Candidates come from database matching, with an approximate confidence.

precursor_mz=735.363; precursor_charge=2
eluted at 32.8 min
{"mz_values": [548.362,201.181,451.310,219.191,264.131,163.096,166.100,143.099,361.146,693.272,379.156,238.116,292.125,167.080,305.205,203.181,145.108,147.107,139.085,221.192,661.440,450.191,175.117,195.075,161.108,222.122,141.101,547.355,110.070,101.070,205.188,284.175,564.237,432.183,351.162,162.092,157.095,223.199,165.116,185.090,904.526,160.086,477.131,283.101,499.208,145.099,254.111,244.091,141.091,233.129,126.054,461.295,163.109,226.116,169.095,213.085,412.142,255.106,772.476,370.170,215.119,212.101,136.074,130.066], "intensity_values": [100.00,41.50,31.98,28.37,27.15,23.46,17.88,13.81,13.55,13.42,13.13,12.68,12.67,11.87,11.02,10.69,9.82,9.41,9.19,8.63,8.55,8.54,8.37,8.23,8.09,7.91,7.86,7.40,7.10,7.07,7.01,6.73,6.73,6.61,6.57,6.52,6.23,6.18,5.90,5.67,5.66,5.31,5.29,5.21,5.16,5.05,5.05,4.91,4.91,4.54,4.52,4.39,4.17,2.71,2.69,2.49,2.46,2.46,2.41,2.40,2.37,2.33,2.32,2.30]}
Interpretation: (ac)-T(ph)ILQDNDPK(itraq8)
Posterior probability: 95%
Mods: acetylation on the N-terminus, phosphorylation on T1 and an iTRAQ 8-plex tag on K9; Share of listed intensity explained: 26%; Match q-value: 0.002; Precursor neutral mass: 1468.711 Da; Order not fixed by the main ion series: T1-L3, Q4-D5, N6-D7
Peak assignments:
  101.070 imm Q
  432.183 b3-H2O
  450.191 b3
  451.310 y1
  548.362 y2
  693.272 b5

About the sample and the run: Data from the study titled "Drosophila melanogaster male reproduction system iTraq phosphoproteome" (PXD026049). The sample is from Drosophila melanogaster. Conditions of this sample: material: male reproductive system (testis, accessory gland, ejaculatory duct, ejaculatory bulb); extract: TiO2 phosphopeptide enrichment; mixed conditions: Wolbachia wMel-infected and uninfected males, 3 replicates each. Enzyme used for proteolysis: trypsin. The measurements used Q Exactive HF as the mass spectrometer and HCD for fragmentation.